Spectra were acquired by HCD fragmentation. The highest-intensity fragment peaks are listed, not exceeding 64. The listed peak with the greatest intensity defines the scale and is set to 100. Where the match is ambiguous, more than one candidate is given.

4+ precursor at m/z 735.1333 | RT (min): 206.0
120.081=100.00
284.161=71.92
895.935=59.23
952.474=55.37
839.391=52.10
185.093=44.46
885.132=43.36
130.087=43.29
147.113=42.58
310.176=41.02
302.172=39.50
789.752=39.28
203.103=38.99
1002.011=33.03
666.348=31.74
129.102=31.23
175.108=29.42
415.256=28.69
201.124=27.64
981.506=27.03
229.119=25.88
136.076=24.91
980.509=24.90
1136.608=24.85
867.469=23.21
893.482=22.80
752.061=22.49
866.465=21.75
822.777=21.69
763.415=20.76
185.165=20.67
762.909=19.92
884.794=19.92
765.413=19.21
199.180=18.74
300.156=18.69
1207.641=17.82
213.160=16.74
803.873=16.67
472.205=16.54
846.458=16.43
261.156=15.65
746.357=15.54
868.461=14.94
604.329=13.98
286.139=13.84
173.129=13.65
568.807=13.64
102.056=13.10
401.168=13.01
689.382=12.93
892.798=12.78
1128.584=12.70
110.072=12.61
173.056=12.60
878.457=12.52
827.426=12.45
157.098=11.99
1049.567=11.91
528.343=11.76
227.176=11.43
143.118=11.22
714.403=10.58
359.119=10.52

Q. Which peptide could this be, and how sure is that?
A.
  GDLDAVLSRANATEFGLASGVFTRDINK [near certain]

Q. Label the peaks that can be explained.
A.
147.113  y1+
261.156  y2+
893.482  y7+
1049.567  y9+
1136.608  y10+
568.807  y10++
1207.641  y11+
604.329  y11++
689.382  y13++
762.909  y14++
827.426  y15++
752.061  y21+++
789.752  y22+++
822.777  y23+++
846.458  y24+++
884.794  y25+++
173.056  b2+
286.139  b3+
401.168  b4+
472.205  b5+
129.102  y1-H2O+
130.087  y1-NH3+
666.348  b7-H2O+
980.509  b10-H2O+
981.506  b10-NH3+
300.156  internal-LDA
102.056  E immonium
120.081  F immonium
763.415  y14++ isotope
885.132  y25+++ isotope

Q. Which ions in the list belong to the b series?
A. b2, b3, b4 and b5.